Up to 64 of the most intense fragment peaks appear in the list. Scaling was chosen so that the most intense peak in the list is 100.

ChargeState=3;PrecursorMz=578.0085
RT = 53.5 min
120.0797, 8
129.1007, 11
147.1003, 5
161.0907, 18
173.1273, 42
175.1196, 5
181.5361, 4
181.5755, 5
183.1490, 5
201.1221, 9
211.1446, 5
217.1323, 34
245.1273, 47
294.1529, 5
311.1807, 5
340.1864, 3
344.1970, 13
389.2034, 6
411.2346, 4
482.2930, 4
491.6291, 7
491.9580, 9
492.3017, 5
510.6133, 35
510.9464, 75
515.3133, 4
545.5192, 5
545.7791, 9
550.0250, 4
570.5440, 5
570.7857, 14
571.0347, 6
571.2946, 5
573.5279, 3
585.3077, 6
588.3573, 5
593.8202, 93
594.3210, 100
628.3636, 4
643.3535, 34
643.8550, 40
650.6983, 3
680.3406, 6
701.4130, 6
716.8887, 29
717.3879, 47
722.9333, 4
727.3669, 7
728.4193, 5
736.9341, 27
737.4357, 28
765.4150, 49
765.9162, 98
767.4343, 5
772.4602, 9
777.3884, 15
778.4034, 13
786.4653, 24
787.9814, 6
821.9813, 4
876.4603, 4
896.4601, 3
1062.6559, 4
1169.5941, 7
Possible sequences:
#1 KFQLAKFKAPLEAVAA [90%]
Modifications: none; Chemical formula: C83H134N20O20; Calculated monoisotopic mass: 1731.0083 Da; Share of listed intensity explained: 12%; Backbone bonds with an ion: 6 of 15; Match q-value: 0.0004; Neutral mass: 1731.004 Da
Marked peaks: 120.08 immonium F; 161.09 y2; 588.36 b5; 701.41 b12++; 728.42 b13-NH3++; 736.93 b13++; 737.44 b13++ isotope; 786.47 b14++; 821.98 b15++; 1062.66 b9

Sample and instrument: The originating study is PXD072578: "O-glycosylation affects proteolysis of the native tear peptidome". Derived from Homo sapiens. Conditions of this sample: material: tear fluid; extract: endogenous peptides (10 kDa filtrate). Enzyme: none (no digestion step). For these measurements the instrument was Orbitrap Eclipse and fragmentation was done by HCD.